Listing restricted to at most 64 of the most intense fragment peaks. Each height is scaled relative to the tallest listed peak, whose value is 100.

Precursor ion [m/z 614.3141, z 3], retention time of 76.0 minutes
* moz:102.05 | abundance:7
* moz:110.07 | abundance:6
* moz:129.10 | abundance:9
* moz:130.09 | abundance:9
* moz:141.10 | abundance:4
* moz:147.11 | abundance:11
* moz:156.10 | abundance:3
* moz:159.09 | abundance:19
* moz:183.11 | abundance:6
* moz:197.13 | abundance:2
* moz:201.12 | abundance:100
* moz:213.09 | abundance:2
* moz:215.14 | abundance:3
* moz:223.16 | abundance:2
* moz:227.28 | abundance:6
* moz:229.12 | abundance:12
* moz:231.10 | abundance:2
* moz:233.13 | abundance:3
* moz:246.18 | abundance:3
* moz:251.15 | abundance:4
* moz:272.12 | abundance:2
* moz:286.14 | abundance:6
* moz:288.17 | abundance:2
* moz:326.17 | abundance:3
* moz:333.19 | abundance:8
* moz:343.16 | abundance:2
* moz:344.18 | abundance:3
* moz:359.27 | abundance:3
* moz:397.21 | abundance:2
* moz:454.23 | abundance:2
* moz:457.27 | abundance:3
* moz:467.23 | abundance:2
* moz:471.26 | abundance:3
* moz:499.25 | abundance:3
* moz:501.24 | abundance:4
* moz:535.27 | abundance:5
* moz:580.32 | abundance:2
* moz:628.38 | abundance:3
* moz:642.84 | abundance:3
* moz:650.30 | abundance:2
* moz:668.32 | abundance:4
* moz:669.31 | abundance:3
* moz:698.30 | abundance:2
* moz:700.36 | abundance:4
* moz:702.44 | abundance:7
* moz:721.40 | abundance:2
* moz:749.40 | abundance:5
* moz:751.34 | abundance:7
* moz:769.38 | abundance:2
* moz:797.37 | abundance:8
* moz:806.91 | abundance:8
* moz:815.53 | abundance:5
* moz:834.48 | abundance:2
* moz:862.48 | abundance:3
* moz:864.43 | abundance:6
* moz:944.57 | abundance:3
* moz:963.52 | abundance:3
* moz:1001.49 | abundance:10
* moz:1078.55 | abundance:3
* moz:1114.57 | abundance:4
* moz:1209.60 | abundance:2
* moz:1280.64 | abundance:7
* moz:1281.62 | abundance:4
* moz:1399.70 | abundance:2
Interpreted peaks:
y1	147.11
y2	333.19
y4	535.27
y5	650.30
y6	751.34
y7	864.43
y8	1001.49
y8(2+)	501.24
y9	1114.57
y11(2+)	642.84
y12	1399.70
y12(2+)	700.36
y15(2+)	806.91
b2	229.12
b3	286.14
b4	343.16
y1-18	129.10
y1-17	130.09
a2	201.12
internal IT-18	197.13
internal IT	215.14
internal LH-28	223.16
internal LH	251.15
internal GVD	272.12
internal HITD	467.23
imm H	110.07
imm W	159.09
Peptide: DLGGVDGLLHITDMAWK
How sure: 99%
Alternatives: nothing close
Backbone bonds with an ion: 13 of 16
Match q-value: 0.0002
Measured neutral mass: 1839.920 Da
Peptide ends: one end was not made by the enzyme

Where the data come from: Enzyme: trypsin. Acquired with HCD fragmentation.